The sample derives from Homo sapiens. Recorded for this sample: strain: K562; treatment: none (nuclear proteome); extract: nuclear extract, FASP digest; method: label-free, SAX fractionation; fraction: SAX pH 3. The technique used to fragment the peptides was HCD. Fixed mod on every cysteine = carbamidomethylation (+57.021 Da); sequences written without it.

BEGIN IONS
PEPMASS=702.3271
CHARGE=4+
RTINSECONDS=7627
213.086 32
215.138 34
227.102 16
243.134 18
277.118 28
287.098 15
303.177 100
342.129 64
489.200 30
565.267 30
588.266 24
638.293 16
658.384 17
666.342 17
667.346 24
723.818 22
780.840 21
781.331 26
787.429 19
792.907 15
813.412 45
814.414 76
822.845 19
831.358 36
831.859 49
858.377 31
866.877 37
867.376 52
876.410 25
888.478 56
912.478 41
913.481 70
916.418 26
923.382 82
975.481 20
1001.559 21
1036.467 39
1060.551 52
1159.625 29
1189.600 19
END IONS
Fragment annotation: 215.138 -> b2, 287.098 -> internal DNG, 303.177 -> y2, 565.267 -> y4, 723.818 -> y13++, 780.840 -> y14++, 822.845 -> y15-NH3++, 831.358 -> y15++, 831.859 -> y15++ iso1, 866.877 -> y16++, 867.376 -> y16++ iso1, 876.410 -> b8, 916.418 -> y17++, 923.382 -> y8, 975.481 -> b9, 1036.467 -> y9
Interpretation: TIDNGVFEVVATNGDTHLGGEDFDQR
Estimated confidence: 90%
Other candidates: nothing close
Mods: none
Precursor error: -1.7 ppm
Explained intensity: 44%
Bond coverage: 11 of 25
Protein: Endoplasmic reticulum chaperone BiP (HSPA5, P11021)
Protein positions: 236-261
Taxon: Homo sapiens
Measured neutral mass: 2805.279 Da
Order not fixed by the main ion series: T1-I2, D3-E8, G14-H17, G19-D22, F23-D24, Q25-R26